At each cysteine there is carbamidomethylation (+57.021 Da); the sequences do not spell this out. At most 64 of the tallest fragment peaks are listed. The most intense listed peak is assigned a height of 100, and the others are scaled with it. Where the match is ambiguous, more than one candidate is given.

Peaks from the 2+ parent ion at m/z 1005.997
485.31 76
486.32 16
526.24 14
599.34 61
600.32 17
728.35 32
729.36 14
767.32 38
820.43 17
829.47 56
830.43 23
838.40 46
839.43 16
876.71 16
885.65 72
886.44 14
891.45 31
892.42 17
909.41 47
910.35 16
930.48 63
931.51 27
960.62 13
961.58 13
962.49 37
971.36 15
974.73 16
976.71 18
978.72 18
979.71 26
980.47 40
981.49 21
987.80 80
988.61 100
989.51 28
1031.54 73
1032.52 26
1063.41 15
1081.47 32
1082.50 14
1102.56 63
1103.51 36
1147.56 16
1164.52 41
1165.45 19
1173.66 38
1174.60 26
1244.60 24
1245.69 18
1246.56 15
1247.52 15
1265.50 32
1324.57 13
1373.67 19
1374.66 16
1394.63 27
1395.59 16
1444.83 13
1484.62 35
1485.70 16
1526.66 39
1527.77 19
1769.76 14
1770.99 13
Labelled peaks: 485.31 [y(4)] | 599.34 [y(5) +N] | 728.35 [y(6) +E] | 829.47 [y(7) +T] | 930.48 [y(8) +T] | 1031.54 [y(9) +T] | 1102.56 [y(10) +A] | 1173.66 [y(11) +A] | 1244.60 [y(12) +A] | 1373.67 [y(13) +E] | 1444.83 [y(14) +A] | 1769.76 [y(17) +PDL] | 885.65 [y(17)++] | 767.32 [b(7)] | 838.40 [b(8) +A] | 909.41 [b(9) +A] | 980.47 [b(10) +A] | 1081.47 [b(11) +T] | 1526.66 [b(15)] | 820.43 [b(8)-H2O] | 891.45 [b(9)-H2O] | 962.49 [b(10)-H2O] | 1063.41 [b(11)-H2O] | 1164.52 [b(12)-H2O] | 1394.63 [b(14)-H2O] | 486.32 [y(4) M+1] | 600.32 [y(5) M+1] | 729.36 [y(6) M+1] | 830.43 [y(7) M+1] | 839.43 [b(8) M+1] | 910.35 [b(9) M+1] | 931.51 [y(8) M+1] | 981.49 [b(10) M+1] | 1032.52 [y(9) M+1] | 1082.50 [b(11) M+1] | 1103.51 [y(10) M+1] | 1165.45 [b(12)-H2O M+1] | 1174.60 [y(11) M+1] | 1245.69 [y(12) M+1] | 1374.66 [y(13) M+1] | 1527.77 [b(15) M+1]
Assignment: (ac)-AQPDLAEAAATTTENPLQK
Probability: 70%
Precursor neutral mass: 2009.979 Da

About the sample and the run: Cells pelleted and boiled in SDS buffer; SDS-PAGE with six gel slices per lane; TCEP reduction, iodoacetamide alkylation, trypsin digestion; label-free HPLC-ESI-MS/MS on an LTQ Orbitrap Velos Pro. Cleaved with trypsin. The mass spectrometer used for acquisition was LTQ Orbitrap Velos. Fragment masses are of low resolution, good to about 0.5 m/z.